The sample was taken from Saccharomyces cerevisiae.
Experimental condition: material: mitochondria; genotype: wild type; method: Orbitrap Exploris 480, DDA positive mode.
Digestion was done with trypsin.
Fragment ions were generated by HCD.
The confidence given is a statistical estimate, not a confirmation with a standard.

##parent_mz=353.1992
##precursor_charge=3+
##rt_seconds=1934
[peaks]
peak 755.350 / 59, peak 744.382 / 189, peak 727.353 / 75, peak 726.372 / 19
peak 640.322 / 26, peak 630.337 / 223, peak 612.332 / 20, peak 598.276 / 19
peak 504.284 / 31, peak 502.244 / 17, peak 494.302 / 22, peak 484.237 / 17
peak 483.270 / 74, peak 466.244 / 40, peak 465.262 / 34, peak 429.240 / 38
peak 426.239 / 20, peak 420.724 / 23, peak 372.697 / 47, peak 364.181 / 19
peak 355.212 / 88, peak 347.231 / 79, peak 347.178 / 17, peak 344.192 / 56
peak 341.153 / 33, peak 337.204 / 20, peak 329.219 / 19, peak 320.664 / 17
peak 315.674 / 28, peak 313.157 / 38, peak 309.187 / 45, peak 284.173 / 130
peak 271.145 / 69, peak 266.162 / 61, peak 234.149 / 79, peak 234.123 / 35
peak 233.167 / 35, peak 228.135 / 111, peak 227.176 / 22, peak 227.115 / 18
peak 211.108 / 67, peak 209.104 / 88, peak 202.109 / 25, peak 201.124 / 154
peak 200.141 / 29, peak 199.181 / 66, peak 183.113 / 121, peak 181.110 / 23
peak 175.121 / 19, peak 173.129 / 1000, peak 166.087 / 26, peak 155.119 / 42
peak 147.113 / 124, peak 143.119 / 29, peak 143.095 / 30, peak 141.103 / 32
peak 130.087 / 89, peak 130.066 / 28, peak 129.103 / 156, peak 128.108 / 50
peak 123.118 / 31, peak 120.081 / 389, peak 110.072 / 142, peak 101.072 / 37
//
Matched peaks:
Q immonium	101.072
H immonium	110.072
F immonium	120.081
y1-18	129.103
y1-17	130.087
y1	147.113
a2	173.129
int. AH-28	181.110
b2-18	183.113
int. LL-28	199.181
int. LN-28	200.141
b2	201.124
int. AH	209.104
int. LL	227.176
int. LN	228.135
y2-18	266.162
y2	284.173
y5^2+	315.674
y3	355.212
y6-17^2+	364.181
y6^2+	372.697
y7-17^2+	420.724
y7^2+	429.240
y4-18	465.262
y4-17	466.244
y4	483.270
y5	630.337
y6-17	727.353
y6	744.382
Peptide candidates:
1) SLLNFQAHK (99%)
Modified residues: none
Formula: C48H76N14O13
Monoisotopic mass: 1056.5716 Da
Error: +3.9 ppm
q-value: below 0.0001
Source protein: Small ribosomal subunit protein mS26 (PET123, P17558)
Position in protein: 185-193
Taxon: Saccharomyces cerevisiae